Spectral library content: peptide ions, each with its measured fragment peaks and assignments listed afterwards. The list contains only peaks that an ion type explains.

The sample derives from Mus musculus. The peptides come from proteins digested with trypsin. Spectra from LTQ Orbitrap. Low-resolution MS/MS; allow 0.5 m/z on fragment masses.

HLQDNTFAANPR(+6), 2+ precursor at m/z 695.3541
BEGIN PEAKS
251.18  30 <b_2>
361.30  16 <b_3-H2O>
494.23  13 <b_4>
534.39  12 <y_5>
664.38  19 <y_6-NH3>
681.48  27 <y_6>
686.51  74 <precursor-H2O++>
896.54  32 <y_8>
998.41  12 <b_9>
1011.47  34 <y_9>
1112.56  15 <b_10>
1122.57  29 <y_10-NH3>
1139.58  100 <y_10>
1140.61  14 <y_10 M+1>
END PEAKS
Confidence: confident

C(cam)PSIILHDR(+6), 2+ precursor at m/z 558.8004
BEGIN PEAKS
181.04  6 <y_1>
296.17  6 <y_2>
327.18  4 <b_3-H2O>
430.30  18 <y_7++>
433.27  16 <y_3>
440.20  10 <b_4-H2O>
528.38  8 <y_4-H2O>
546.29  45 <y_4>
547.27  8 <y_4 M+1>
549.82  100 <precursor-H2O++>
571.27  4 <b_5>
659.39  37 <y_5>
660.49  5 <y_5 M+1>
684.45  4 <b_6>
772.55  6 <y_6>
821.44  5 <b_7>
859.51  14 <y_7>
936.36  9 <b_8>
END PEAKS
Confidence: confident

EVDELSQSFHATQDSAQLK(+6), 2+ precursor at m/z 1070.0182
BEGIN PEAKS
552.31  99 <y_5>
553.39  22 <y_5 M+1>
795.50  22 <y_7>
870.45  18 <b_8-H2O>
896.53  53 <y_8>
898.46  54 <y_16++>
955.82  28 <y_17++>
967.48  64 <y_9>
968.61  43 <y_9 M+1>
1061.01  100 <precursor-H2O++>
1104.49  56 <y_10>
1154.38  29 <b_10-H2O>
1172.46  18 <b_10>
1243.50  30 <b_11>
1251.61  48 <y_11>
1252.69  33 <y_11 M+1>
1338.61  42 <y_12>
1553.69  37 <y_14>
1554.72  34 <y_14 M+1>
1569.56  45 <b_14-H2O>
1570.62  55 <b_14-NH3>
1587.68  92 <b_14>
1588.73  57 <b_14 M+1>
END PEAKS
Confidence: confident

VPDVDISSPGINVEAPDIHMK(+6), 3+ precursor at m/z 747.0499
BEGIN PEAKS
409.38  10 <y_7++>
534.38  30 <y_4>
580.51  22 <y_10++>
597.97  11 <b_12++>
639.56  24 <b_6>
647.59  100 <b_13++>
712.06  11 <b_14++>
714.30  51 <y_13++ or y_20+++>
728.39  10 <y_6-H2O>
795.39  22 <b_8-H2O>
800.82  14 <y_15++>
813.32  20 <b_8>
817.53  43 <y_7>
818.44  15 <y_7 M+1>
914.91  18 <y_17++>
928.50  11 <y_8-H2O>
946.55  80 <y_8>
947.57  23 <y_8 M+1>
967.42  16 <b_10>
978.79  18 <b_19++>
1045.61  15 <y_9>
1080.43  20 <b_11>
1159.61  14 <y_10>
1194.45  18 <b_12>
END PEAKS
Confidence: confident